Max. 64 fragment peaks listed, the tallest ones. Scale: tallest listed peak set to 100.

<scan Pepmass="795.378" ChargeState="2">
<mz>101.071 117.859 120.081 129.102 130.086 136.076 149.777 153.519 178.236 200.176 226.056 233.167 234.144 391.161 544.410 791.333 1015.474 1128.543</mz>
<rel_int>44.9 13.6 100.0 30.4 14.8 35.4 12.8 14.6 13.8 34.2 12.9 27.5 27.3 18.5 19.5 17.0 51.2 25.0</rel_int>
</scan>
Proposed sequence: FDQALYQDDFISK, 90%
Molecular formula: C73H104N16O24
Theoretical neutral mass: 1588.7409 Da
Bonds covered: 4 of 12
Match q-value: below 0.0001
Protein: Penicillin-binding protein 4* (pbpE, P32959)
Location: 252-264
Taxon: Bacillus subtilis
Residues the ladder does not order: F1-Q3, Y6-I11, S12-K13
Peak annotations: 234.144: y2+ | 1015.474: y8+ | 1128.543: y9+ | 391.161: b3+ | 129.102: y1-H2O+ | 130.086: y1-NH3+ | 101.071: Imm-Q | 120.081: Imm-F | 136.076: Imm-Y

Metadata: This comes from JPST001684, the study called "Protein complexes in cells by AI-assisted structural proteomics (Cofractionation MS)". Species of origin: Bacillus subtilis subsp. subtilis str. 168. Conditions of this sample: strain: 168. Digest: trypsin. Analysis was carried out on Q Exactive.